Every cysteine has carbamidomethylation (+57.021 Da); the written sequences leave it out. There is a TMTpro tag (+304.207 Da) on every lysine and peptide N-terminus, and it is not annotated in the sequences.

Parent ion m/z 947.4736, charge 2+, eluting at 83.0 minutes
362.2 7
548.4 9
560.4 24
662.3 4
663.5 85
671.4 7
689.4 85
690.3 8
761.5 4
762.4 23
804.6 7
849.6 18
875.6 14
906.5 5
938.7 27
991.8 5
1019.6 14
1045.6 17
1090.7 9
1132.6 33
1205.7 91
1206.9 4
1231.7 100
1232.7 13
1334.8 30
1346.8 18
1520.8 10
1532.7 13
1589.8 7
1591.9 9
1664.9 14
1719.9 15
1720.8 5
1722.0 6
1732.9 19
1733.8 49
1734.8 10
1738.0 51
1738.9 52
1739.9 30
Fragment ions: 560.4 [y4]; 689.4 [y5 +E]; 804.6 [y6 +D]; 875.6 [y7 +A]; 1045.6 [y9 +GL]; 1132.6 [y10 +S]; 1231.7 [y11 +V]; 1346.8 [y12 +D]; 1532.7 [y13 +W]; 362.2 [b1 +G]; 548.4 [b2 +W]; 663.5 [b3 +D]; 762.4 [b4 +V]; 849.6 [b5 +S]; 906.5 [b6 +G]; 1019.6 [b7 +L]; 1090.7 [b8 +A]; 1205.7 [b9 +D]; 1334.8 [b10 +E]; 1520.8 [b11 +W]; 1591.9 [b12 +A]; 1719.9 [b13 +Q]; 671.4 [y5-H2O]; 991.8 [a7]; 938.7 [precursor-H2O 2+]; 690.3 [y5 iso1]; 1206.9 [b9 iso1]; 1232.7 [y11 iso1]; 1720.8 [b13 iso1]
ID: GWDVSGLADEWAQR
Confidence in the match: confident, 99%
Molecular formula: C78[13C]7H125N21[15N]2O26
Theoretical neutral mass: 1892.9342 Da
Mass error: -0.8 ppm
Intensity explained: 74%
Bond coverage: 13 of 13
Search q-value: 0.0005
From protein: DNA-directed RNA polymerase subunit beta (rpoB, A0A5P2BEC6)
Location: 929-942
Organism: Streptomyces venezuelae
Order taken from the database: none

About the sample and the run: The sample was sourced from Streptomyces venezuelae. Conditions of this sample: strain: NRRL B-65442; material: mycelium from agar colonies; time: 5 days; mixed channels: wild type and mtrA deletion, each on MYM agar and R2YE agar; genome: NZ_CP018074.1. The proteins underwent trypsin digestion. Fragment spectra were generated by CID and measured on Orbitrap Eclipse. The fragment scans are low resolution (about ±0.5 m/z).